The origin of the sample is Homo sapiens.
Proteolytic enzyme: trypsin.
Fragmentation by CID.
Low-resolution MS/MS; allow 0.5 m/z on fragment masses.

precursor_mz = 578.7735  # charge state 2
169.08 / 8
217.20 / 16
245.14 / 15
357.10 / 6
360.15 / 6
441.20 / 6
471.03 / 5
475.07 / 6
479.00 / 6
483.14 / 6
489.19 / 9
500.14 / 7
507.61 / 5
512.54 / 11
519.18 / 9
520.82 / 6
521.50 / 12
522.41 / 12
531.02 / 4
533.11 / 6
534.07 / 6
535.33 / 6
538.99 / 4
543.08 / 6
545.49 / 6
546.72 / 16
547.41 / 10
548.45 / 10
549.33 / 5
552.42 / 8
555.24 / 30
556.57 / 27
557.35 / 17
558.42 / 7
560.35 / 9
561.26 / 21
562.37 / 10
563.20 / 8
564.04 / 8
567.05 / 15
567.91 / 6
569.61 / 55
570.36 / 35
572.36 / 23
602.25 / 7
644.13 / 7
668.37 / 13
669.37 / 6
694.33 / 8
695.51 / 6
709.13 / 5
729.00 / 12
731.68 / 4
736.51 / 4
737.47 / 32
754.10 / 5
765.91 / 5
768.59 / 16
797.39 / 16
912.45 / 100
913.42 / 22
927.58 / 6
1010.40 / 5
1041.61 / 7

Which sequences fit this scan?
LMDEINFM[Oxidation]K
Assignment confidence: confident, 99%
Lower-ranked matches: none in contention

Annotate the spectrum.
217.20 is a2, 245.14 is b2, 360.15 is b3, 441.20 is y3, 489.19 is b4, 522.41 is y8++, 555.24 is y4, 569.61 is prec-H2O++, 602.25 is b5, 668.37 is y5, 669.37 is y5 M+1, 797.39 is y6, 912.45 is y7, 913.42 is y7 M+1, 1010.40 is b8

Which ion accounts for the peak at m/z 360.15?
The peak at m/z 360.15 belongs to b3, i.e. the first 3 residues (LMD), charge 1+.

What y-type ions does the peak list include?
y3, y4, y5, y6, y7 and y8.